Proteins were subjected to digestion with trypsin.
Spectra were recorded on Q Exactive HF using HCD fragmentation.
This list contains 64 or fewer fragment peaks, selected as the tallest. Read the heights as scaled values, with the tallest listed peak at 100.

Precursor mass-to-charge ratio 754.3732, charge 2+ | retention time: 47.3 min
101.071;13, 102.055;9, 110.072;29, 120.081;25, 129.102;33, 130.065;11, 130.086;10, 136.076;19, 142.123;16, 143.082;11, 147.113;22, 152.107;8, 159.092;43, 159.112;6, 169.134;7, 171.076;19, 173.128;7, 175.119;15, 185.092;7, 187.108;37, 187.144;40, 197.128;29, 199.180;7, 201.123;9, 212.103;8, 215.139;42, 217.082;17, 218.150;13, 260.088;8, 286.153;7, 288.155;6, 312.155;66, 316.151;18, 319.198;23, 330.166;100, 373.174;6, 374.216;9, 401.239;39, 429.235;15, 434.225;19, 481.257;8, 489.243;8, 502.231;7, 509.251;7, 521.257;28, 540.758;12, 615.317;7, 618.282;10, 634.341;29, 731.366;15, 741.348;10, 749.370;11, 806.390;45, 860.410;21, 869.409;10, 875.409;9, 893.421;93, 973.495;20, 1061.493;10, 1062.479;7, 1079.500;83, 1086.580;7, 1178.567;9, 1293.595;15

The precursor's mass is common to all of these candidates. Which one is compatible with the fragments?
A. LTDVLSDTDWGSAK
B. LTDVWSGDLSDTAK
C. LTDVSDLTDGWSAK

B, sequence LTDVWSGDLSDTAK.

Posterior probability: 0.99
Ion assignments: 330.166 b3 | 893.421 y9 | 1079.500 y10 | 312.155 b3-H2O | 806.390 y8 | 159.092 imm. W | 215.139 b2 | 187.144 a2 | 401.239 a4 | 129.102 y1-H2O | 197.128 b2-H2O | 634.341 y6 | 521.257 y5 | 319.198 y3 | 147.113 y1 | 434.225 y4 | 316.151 internal TDV | 217.082 internal TD | 1293.595 y12 | 429.235 b4 | 218.150 y2 | 749.370 y7 | 1061.493 y10-H2O | 130.086 y1-NH3 | 201.123 y2-NH3 | 1178.567 y11 | 875.409 y9-H2O | 260.088 internal SGD | 1062.479 y10-NH3 | 615.317 b5 | 286.153 internal VW | 502.231 internal TDVW | 373.174 internal SGDL